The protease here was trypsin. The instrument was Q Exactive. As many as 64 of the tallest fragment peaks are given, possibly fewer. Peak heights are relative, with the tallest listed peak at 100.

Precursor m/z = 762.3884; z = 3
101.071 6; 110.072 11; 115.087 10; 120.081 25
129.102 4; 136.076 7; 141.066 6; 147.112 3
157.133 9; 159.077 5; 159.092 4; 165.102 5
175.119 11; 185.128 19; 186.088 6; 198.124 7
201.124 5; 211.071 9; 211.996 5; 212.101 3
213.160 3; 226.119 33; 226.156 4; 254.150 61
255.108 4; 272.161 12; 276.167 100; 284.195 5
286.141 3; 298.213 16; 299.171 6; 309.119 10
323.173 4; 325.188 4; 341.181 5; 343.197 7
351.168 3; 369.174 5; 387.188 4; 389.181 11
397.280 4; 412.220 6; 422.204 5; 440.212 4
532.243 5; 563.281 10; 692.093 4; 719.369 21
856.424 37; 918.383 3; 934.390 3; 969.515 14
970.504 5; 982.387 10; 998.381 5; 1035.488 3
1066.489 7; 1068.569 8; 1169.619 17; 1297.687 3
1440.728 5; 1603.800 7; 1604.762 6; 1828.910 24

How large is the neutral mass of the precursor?
It is 2284.143 Da, since (m/z − 1.00728) × 3 gives that value.

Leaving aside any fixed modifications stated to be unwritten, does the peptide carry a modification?
Yes. Modification entry: methylation on E9.

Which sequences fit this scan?
GTLANPQYE[+14.0157]QTVIHGVATDTR - fairly confident, 90%

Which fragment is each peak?
* 276.167 = y2
* 254.150 = b3-H2O
* 856.424 = y8
* 226.119 = internal-PQ
* 1828.910 = y16
* 719.369 = y7
* 185.128 = internal-LA
* 1169.619 = y11
* 969.515 = y9
* 272.161 = b3
* 389.181 = internal-PQY
* 175.119 = y1
* 110.072 = immonium H
* 563.281 = y5
* 157.133 = internal-LA-CO
* 1068.569 = y10
* 343.197 = b4
* 136.076 = immonium Y
* 198.124 = internal-PQ-CO
* 1603.800 = y14
* 299.171 = internal-LAN
* 101.071 = immonium Q
* 141.066 = b2-H2O
* 186.088 = internal-AN
* 201.124 = internal-TV
* 532.243 = internal-PQYE[+14.0157]
* 159.077 = b2
* 1440.728 = y13
* 440.212 = b5-NH3
* 387.188 = internal-VATD
* 325.188 = b4-H2O
* 213.160 = internal-VI
* 212.101 = internal-NP
* 1297.687 = y12

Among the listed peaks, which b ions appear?
b2, b3 and b4.

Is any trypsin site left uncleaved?
No missed cleavages.

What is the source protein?
UDP-N-acetylmuramoyl-tripeptide--D-alanyl-D-alanine ligase (murF, P96613), residues 15 to 35.

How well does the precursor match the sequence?
Calc. m/z 762.3889, error -0.6 ppm.